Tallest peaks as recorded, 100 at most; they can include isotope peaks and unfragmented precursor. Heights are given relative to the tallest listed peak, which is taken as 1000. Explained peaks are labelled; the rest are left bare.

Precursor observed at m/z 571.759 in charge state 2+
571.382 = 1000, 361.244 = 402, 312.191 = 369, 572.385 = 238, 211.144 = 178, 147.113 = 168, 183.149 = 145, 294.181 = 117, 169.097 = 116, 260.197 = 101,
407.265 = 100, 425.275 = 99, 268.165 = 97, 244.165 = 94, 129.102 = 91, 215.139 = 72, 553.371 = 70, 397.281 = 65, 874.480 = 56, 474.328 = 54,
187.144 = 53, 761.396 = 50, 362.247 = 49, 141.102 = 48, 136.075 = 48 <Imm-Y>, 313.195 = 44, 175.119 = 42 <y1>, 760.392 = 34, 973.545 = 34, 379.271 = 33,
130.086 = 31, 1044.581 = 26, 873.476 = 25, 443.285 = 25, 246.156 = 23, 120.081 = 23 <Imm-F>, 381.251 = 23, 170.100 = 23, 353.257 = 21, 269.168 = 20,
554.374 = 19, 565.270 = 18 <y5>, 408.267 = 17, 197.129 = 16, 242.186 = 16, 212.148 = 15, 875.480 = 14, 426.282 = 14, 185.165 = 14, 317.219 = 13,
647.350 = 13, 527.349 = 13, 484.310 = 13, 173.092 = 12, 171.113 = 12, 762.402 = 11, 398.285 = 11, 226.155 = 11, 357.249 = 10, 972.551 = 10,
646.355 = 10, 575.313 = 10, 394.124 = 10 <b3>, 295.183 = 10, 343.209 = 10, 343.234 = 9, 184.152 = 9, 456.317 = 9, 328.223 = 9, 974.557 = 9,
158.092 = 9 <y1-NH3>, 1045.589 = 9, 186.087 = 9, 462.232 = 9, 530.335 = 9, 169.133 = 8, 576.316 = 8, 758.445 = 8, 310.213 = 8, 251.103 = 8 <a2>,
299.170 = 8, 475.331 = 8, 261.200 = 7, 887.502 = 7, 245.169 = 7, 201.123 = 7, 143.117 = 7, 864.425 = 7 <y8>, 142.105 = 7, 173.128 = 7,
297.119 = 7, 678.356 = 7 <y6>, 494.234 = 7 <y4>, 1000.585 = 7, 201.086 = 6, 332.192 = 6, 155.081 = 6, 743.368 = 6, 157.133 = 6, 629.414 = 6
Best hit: YDDAIAGFDR
ID confidence: 0.90
Other candidates: none in contention
PTMs: none | Molecular formula: C50H71N13O18 | Theoretical neutral mass: 1141.5040 Da | Intensity explained: 4% | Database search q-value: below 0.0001 | Protein match: Uncharacterized protein (Rmet_1084, Q1LPF6) | Protein positions: 85-94 | Precursor neutral mass: 1141.503 Da | Residues the ladder does not order: Y1-D2, G7-D9

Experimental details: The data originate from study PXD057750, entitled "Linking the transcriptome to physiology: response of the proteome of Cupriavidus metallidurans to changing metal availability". Derived from Cupriavidus metallidurans CH34. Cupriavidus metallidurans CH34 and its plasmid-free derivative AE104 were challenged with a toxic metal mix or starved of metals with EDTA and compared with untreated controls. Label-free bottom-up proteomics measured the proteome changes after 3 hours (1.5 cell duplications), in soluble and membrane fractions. Conditions of this sample: medium: Tris-buffered mineral salt medium with sodium gluconate. The protease used was trypsin. Setup: Orbitrap Exploris 480, HCD.